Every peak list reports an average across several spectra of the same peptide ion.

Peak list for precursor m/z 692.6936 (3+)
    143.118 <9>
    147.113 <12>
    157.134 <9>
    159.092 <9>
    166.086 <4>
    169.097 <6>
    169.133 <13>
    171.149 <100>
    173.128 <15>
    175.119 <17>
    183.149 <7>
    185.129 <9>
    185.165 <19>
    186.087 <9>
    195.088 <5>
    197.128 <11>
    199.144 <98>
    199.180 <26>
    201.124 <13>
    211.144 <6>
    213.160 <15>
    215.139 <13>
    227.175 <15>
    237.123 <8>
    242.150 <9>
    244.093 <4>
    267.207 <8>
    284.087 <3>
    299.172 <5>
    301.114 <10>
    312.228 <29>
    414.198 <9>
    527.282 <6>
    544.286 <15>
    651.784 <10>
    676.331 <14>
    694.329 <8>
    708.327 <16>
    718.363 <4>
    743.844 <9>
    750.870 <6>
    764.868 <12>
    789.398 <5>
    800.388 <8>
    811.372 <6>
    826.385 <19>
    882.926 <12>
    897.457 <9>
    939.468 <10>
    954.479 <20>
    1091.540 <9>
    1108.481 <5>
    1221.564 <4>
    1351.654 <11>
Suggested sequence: VVILGQDPYHGPGQAHGLAF, probability 99%
Chemical formula: C96H142N26O26 | Protein match: Uracil-DNA glycosylase (ung, P12295) | Protein's organism: Escherichia coli | Order not fixed by the main ion series: G5-D7, P8-Y9, P12-A15, H16-L18
Explained peaks:
    143.118 <9> (?)
    147.113 <12> (?)
    157.134 <9> (internal LA-CO)
    159.092 <9> (?)
    166.086 <4> (y1)
    169.097 <6> (?)
    169.133 <13> (?)
    171.149 <100> (a2)
    173.128 <15> (?)
    175.119 <17> (?)
    183.149 <7> (?)
    185.129 <9> (internal LA)
    185.165 <19> (internal VI-CO)
    186.087 <9> (internal GQ)
    195.088 <5> (internal HG)
    197.128 <11> (?)
    199.144 <98> (b2)
    199.180 <26> (internal IL-CO)
    201.124 <13> (?)
    211.144 <6> (?)
    213.160 <15> (internal VI)
    215.139 <13> (?)
    227.175 <15> (internal IL)
    237.123 <8> (y2)
    242.150 <9> (internal GLA)
    244.093 <4> (internal QD)
    267.207 <8> (?)
    284.087 <3> (?)
    299.172 <5> (internal LGQ)
    301.114 <10> (internal GQD)
    312.228 <29> (b3)
    414.198 <9> (internal LGQD)
    527.282 <6> (?)
    544.286 <15> (y5)
    651.784 <10> (?)
    676.331 <14> (y13(2+))
    694.329 <8> (?)
    708.327 <16> (?)
    718.363 <4> (?)
    743.844 <9> (?)
    750.870 <6> (?)
    764.868 <12> (?)
    789.398 <5> (?)
    800.388 <8> (?)
    811.372 <6> (?)
    826.385 <19> (y16(2+))
    882.926 <12> (y17(2+))
    897.457 <9> (y9)
    939.468 <10> (y18(2+))
    954.479 <20> (y10)
    1091.540 <9> (y11)
    1108.481 <5> (?)
    1221.564 <4> (?)
    1351.654 <11> (y13)

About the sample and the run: The analysed material came from Escherichia coli. Fragmented using HCD.